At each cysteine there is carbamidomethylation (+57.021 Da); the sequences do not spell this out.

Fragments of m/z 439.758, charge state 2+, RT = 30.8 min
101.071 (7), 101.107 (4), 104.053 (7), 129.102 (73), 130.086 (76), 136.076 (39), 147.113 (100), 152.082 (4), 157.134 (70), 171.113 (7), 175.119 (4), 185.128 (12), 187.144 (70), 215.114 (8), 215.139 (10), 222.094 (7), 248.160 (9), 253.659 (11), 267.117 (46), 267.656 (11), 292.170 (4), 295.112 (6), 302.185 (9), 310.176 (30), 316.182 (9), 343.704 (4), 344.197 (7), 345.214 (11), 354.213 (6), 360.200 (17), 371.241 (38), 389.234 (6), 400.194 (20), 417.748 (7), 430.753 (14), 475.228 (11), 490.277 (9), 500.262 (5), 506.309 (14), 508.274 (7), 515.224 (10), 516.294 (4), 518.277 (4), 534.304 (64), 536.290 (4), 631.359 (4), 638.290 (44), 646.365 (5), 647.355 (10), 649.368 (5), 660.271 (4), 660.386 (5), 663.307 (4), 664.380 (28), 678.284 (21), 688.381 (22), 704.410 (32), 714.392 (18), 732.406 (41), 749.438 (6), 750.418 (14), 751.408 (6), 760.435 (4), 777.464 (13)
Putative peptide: TLRYPTK, 0.99
Mods: none
Elemental formula: C40H67N11O11
Intensity explained: 61%
Peak assignments: 147.113 y1, 248.160 y2, 345.214 y3, 508.274 y4, 664.380 y5, 777.464 y6, 389.234 y6 2+, 215.139 b2, 371.241 b3, 534.304 b4, 267.656 b4 2+, 631.359 b5, 316.182 b5 2+, 732.406 b6, 129.102 y1-H2O, 130.086 y1-NH3, 646.365 y5-H2O, 647.355 y5-NH3, 760.435 y6-NH3, 354.213 b3-NH3, 516.294 b4-H2O, 714.392 b6-H2O, 187.144 a2, 506.309 a4, 704.410 a6, 430.753 parent-H2O 2+, 518.277 internal RYPT, 101.107 imm(K), 136.076 imm(Y)

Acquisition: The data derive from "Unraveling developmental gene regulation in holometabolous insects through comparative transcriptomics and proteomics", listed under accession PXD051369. Species sampled: Bombyx mori. Experimental condition: material: whole animal; time: egg, freshly laid (white); stage: egg. Protease used: trypsin. The instrument was Orbitrap Exploris 480, and the fragmentation method was HCD.